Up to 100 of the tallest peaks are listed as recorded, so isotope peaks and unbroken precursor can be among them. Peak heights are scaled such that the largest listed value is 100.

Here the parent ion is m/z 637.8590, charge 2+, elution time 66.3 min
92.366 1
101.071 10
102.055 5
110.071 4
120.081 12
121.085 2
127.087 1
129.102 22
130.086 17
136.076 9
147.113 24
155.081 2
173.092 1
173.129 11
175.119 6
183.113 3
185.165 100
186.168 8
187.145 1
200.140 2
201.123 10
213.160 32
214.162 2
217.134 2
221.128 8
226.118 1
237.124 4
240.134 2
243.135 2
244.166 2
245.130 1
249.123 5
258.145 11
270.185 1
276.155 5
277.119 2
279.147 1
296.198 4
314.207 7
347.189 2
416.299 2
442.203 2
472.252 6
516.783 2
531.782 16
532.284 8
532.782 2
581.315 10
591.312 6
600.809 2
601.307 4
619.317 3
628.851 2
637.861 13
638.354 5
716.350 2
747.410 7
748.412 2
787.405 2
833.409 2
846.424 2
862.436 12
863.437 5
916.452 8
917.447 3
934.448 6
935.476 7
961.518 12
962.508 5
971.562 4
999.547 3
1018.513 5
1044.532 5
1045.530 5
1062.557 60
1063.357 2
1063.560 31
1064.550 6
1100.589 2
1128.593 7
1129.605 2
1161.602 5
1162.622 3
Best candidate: LVTVDRPFAEK
Estimated confidence: very strong
Other possibilities: nothing close
Modified residues: none | Elemental formula: C58H95N15O17 | Monoisotopic mass: 1273.7030 Da | Mass error: +0.3 ppm | Order taken from the database: P7-F8
Annotated peaks:
m/z 102.055: E immonium
m/z 120.081: F immonium
m/z 121.085: F immonium iso1
m/z 129.102: y1-H2O
m/z 130.086: y1-NH3
m/z 147.113: y1
m/z 173.129: int. VT-CO
m/z 183.113: int. VT-H2O
m/z 185.165: a2
m/z 186.168: a2 iso1
m/z 201.123: int. VT
m/z 213.160: b2
m/z 214.162: b2 iso1
m/z 217.134: int. PF-CO
m/z 245.130: int. PF
m/z 258.145: y2-H2O
m/z 276.155: y2
m/z 296.198: b3-H2O
m/z 314.207: b3
m/z 347.189: y3
m/z 472.252: y8-H2O(2+)
m/z 531.782: y9(2+)
m/z 532.284: y9(2+) iso1
m/z 532.782: y9(2+) iso2
m/z 581.315: y10(2+)
m/z 591.312: y5
m/z 628.851: precursor-H2O(2+)
m/z 637.861: precursor(2+)
m/z 747.410: y6
m/z 748.412: y6 iso1
m/z 862.436: y7
m/z 863.437: y7 iso1
m/z 961.518: y8
m/z 1062.557: y9
m/z 1063.560: y9 iso1
m/z 1128.593: b10
m/z 1129.605: b10 iso1

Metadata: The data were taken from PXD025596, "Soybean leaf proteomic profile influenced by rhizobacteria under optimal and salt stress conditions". Sample: Glycine max. Soybean seeds were inoculated with the rhizobacteria Rhizobium sp. SL42, Hydrogenophaga sp. SL48, or both, with or without Bradyrhizobium japonicum, and grown under optimal or 150 mM NaCl conditions. Leaf proteomes were compared between inoculated and control plants to study growth promotion and salt stress responses. Sample conditions: material: leaf; setting: growth chamber, vermiculite; time: 28 days after planting. Enzyme used for proteolysis: trypsin. Spectrometer: Q Exactive HF.